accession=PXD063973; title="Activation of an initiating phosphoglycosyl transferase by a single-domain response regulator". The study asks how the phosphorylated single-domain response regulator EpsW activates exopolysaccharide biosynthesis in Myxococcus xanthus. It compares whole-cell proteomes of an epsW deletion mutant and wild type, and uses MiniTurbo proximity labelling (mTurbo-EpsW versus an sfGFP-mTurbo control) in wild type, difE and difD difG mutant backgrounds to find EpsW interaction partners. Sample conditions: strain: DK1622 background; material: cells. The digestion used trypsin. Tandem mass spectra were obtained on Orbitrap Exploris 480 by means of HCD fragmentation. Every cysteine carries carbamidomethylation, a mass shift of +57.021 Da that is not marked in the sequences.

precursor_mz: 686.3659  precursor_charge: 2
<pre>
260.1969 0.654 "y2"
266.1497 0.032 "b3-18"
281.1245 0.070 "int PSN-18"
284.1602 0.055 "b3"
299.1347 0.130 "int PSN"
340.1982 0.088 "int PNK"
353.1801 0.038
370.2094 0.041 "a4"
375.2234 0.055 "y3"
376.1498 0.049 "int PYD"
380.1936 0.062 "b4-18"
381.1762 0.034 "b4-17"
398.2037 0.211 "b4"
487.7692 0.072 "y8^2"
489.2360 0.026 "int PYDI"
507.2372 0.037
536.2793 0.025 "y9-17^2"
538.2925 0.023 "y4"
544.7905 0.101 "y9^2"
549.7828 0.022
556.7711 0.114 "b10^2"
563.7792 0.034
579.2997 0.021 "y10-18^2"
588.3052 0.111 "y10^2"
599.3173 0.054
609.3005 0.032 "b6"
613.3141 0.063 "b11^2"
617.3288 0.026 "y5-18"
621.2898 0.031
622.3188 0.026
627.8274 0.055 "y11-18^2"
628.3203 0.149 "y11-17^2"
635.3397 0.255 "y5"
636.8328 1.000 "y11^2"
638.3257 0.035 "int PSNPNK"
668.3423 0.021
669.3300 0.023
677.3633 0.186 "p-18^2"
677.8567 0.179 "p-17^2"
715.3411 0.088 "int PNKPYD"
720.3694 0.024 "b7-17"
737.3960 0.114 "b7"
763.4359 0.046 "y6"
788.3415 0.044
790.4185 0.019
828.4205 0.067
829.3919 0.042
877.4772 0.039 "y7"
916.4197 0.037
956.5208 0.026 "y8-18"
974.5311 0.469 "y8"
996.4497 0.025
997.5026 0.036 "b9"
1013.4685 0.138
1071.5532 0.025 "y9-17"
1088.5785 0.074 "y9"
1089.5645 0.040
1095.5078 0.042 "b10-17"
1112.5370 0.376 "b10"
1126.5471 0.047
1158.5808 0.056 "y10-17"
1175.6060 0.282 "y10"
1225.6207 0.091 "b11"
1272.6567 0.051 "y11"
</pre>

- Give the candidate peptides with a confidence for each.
  VPSNPNKPYDIK
ID confidence: 0.99

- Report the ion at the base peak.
  The ion y11^2 gives the peak at m/z 636.8328; it corresponds to the last 11 residues (PSNPNKPYDIK), charge 2+.

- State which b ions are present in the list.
  b3, b4, b6, b7, b9, b10 and b11.